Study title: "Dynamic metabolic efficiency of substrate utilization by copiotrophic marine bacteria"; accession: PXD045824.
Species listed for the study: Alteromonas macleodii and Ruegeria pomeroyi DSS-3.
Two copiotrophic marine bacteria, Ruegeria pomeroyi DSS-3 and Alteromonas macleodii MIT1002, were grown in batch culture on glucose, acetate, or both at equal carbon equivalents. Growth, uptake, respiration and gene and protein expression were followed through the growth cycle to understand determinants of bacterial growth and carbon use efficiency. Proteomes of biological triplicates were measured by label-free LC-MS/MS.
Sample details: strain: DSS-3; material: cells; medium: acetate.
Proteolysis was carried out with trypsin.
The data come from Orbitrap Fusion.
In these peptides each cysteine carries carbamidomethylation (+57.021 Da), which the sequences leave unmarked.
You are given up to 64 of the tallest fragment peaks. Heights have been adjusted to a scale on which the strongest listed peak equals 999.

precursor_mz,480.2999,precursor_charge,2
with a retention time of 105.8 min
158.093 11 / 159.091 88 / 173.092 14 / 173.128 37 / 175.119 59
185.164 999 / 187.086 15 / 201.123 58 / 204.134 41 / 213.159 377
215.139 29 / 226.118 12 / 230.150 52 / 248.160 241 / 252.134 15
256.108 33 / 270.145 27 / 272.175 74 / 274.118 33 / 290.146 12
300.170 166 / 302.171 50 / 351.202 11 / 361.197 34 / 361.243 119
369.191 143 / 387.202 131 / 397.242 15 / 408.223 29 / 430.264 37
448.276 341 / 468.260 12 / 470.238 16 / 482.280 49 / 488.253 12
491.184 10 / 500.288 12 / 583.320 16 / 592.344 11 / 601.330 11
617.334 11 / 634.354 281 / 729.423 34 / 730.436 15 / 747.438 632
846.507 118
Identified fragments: {"248.160": "y_2 +TK", "361.243": "y_3 +L", "448.276": "y_4 +S", "634.354": "y_5 +W", "747.438": "y_6 +L", "846.507": "y_7 +V", "213.159": "b_2 +LV", "230.150": "y_2-H2O", "430.264": "y_4-H2O", "617.334": "y_5-NH3", "729.423": "y_6-H2O", "185.164": "a_2", "173.128": "int. SL-CO", "201.123": "int. SL", "215.139": "int. LT", "256.108": "int. WS-H2O", "272.175": "int. LW-CO", "274.118": "int. WS", "300.170": "int. LW", "302.171": "int. SLT", "369.191": "int. LWS-H2O", "387.202": "int. LWS", "500.288": "int. LWSL", "159.091": "immonium W"}
Ranking:
  LVLWSLTK (almost certain)
Mods: none | Theoretical neutral mass: 958.5852 Da | Precursor mass error: +0.1 ppm | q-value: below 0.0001 | Source protein: Helicase, putative (SPO1417, Q5LTJ7) | Residues whose order the peaks leave open: T7-K8